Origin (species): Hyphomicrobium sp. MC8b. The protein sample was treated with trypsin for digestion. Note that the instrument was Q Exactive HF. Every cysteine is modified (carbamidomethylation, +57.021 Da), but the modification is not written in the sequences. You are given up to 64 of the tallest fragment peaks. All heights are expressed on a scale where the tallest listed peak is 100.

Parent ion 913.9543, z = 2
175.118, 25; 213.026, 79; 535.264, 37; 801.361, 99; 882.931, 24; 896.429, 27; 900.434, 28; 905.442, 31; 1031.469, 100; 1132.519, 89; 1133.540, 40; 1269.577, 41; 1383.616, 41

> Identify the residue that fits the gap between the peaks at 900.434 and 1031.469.
With a residue mass of 131.040, methionine (M) matches the gap of 131.035.

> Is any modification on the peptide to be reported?
No, nothing to report.

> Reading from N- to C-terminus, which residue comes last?
Arginine (R).

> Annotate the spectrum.
y1 175.118
y4 535.264
y6 801.361
y7 900.434
prec-NH3++ 905.442
y8 1031.469
y9 1132.519
y10 1269.577
y11 1383.616

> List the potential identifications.
- KTITNHTMVHEQMTR, firm